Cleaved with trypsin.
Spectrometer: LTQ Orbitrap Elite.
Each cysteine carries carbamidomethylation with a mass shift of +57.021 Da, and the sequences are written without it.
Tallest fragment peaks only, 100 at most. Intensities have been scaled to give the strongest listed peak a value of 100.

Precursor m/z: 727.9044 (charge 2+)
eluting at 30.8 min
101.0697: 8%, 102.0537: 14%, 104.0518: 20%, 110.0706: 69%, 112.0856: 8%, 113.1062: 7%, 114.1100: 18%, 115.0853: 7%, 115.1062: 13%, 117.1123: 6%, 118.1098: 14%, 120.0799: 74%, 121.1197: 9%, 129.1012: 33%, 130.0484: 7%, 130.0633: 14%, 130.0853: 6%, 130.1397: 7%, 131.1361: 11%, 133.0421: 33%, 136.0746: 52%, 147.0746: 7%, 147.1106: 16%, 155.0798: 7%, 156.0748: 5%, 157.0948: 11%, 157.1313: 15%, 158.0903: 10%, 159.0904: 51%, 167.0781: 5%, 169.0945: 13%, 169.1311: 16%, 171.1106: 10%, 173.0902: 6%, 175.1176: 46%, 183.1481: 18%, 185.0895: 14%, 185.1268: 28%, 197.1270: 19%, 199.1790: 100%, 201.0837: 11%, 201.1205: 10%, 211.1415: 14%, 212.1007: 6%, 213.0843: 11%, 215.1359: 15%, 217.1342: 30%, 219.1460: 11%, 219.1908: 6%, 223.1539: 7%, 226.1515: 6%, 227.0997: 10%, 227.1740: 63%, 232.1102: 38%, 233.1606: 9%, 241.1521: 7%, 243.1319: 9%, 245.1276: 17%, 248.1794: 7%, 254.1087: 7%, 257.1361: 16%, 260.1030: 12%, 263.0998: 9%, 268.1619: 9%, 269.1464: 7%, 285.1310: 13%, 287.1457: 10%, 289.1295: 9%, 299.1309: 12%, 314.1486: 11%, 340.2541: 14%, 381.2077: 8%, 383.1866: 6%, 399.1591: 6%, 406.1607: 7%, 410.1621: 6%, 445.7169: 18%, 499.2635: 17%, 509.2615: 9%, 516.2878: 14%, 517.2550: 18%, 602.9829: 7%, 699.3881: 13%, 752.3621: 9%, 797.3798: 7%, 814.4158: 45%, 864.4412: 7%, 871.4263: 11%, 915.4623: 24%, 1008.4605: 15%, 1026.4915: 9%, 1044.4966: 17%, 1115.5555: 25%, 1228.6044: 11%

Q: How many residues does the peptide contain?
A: 13 amino acid residues.

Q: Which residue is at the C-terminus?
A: Arginine, i.e. R.

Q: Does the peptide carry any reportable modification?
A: Modifications to report: none.

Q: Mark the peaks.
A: [(175.12, "y1 +R"), (516.29, "y4 +PLM"), (814.42, "y7 +PSN"), (915.46, "y8 +T"), (1044.50, "y9 +E"), (1115.56, "y10 +A"), (1228.60, "y11 +L"), (227.17, "b2 +LI"), (340.25, "b3 +L"), (158.09, "y1-NH3"), (289.13, "y2-NH3"), (499.26, "y4-NH3"), (797.38, "y7-NH3"), (1026.49, "y9-H2O"), (199.18, "a2"), (299.13, "int(PSN)"), (102.05, "imm. E"), (104.05, "imm. M"), (112.09, "imm. R-NH3")]

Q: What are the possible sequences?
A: LILAETPSNPLMR (prob. 99%)

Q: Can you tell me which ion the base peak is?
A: The ion a2 accounts for m/z 199.1790: the first 2 residues (LI), charge 1+, minus CO.

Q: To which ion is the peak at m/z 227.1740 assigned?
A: The peak at m/z 227.1740 is the ion b2, which here means the first 2 residues (LI), charge 1+.

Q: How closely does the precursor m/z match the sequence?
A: The error is -1.4 ppm relative to the theoretical m/z of 727.9054.

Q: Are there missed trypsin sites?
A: Zero.